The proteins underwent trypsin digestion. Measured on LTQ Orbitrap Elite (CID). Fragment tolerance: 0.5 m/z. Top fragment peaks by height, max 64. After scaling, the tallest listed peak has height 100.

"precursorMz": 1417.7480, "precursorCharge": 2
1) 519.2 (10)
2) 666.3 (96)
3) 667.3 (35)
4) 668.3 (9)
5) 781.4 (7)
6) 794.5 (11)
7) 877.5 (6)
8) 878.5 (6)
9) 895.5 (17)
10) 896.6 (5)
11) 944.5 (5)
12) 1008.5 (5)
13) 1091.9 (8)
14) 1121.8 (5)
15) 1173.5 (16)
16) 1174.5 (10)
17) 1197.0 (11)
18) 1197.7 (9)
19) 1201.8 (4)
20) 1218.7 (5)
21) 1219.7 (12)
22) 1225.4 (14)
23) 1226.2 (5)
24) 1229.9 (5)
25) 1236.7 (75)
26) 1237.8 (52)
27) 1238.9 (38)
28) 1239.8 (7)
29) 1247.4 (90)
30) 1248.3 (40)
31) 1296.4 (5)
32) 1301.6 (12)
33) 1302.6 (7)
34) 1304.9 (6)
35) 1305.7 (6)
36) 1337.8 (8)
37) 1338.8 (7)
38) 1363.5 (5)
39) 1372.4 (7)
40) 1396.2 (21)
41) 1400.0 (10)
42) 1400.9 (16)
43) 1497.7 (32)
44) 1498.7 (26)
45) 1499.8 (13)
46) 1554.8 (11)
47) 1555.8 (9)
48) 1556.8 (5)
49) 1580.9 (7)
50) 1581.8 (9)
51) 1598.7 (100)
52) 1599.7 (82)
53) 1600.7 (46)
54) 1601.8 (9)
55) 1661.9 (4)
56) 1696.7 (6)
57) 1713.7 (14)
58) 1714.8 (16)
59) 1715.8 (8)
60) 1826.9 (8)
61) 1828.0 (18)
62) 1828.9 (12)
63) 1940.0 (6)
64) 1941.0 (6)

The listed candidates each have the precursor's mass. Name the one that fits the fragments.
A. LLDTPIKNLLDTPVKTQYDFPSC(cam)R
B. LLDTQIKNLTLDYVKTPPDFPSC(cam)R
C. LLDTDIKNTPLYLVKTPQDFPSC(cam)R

Selected: A, LLDTPIKNLLDTPVKTQYDFPSC(cam)R. A count of matched b and y ions gives 22 for A, 8 for B and 8 for C.

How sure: almost certain, 99%
Annotation:
| m/z | ion |
|---|---|
| 1598.7 | y13 |
| 666.3 | y5 |
| 1247.4 | y21²⁺ |
| 1599.7 | y13 M+1 |
| 1236.7 | b11 |
| 1237.8 | b11 M+1 |
| 667.3 | y5 M+1 |
| 1497.7 | y12 |
| 1498.7 | y12 M+1 |
| 895.5 | b8 |
| 1714.8 | y14 M+1 |
| 1173.5 | y9 |
| 1713.7 | y14 |
| 1301.6 | y10 |
| 1219.7 | b11-NH3 |
| 1197.0 | y20²⁺ |
| 1174.5 | y9 M+1 |
| 519.2 | y4 |
| 1581.8 | y13-NH3 |
| 1826.9 | y15 |
| 1337.8 | b12 |
| 1338.8 | b12 M+1 |
| 1302.6 | y10 M+1 |
| 1580.9 | y13-H2O |
| 1940.0 | y16 |
| 1304.9 | y22²⁺ |
| 877.5 | b8-H2O |
| 1696.7 | y14-NH3 |
| 1941.0 | y16 M+1 |
| 1218.7 | b11-H2O |
| 1008.5 | b9 |
| 1121.8 | b10 |
| 896.6 | b8 M+1 |
| 944.5 | y7 |
| 1661.9 | b15 |